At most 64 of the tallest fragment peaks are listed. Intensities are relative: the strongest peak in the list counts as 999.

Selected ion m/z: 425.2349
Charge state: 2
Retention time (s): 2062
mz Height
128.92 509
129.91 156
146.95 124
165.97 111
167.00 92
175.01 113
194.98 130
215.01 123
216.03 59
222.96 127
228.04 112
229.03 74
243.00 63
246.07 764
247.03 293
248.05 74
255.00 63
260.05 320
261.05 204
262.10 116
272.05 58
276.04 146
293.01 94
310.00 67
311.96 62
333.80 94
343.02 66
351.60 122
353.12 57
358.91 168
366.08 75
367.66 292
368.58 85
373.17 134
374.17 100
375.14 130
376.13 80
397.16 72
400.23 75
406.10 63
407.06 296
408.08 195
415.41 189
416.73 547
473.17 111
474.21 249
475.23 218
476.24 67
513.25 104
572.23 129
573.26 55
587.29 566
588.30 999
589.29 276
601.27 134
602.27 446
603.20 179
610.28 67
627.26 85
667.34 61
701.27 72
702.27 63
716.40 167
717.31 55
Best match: FGGRGEVK (prob. 0.65) / MNLTELK via the M+1 peak (prob. 0.05)
The evidence is split between these peptides.
Precursor neutral mass: 848.455 Da
Identified fragments (top candidate): 128.92 = y1-H2O, 146.95 = y1, 228.04 = y2-H2O, 246.07 = y2, 351.60 = y7++, 375.14 = y3, 400.23 = b4-H2O, 588.30 = y5, 589.29 = y5 isotope, 627.26 = y6-H2O

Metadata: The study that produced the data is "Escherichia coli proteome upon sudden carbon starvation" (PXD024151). Derived from Escherichia coli. Conditions of this sample: material: cells. Cleaved with trypsin. Acquired on LTQ Orbitrap Elite with CID. Fragment tolerance: 0.5 m/z.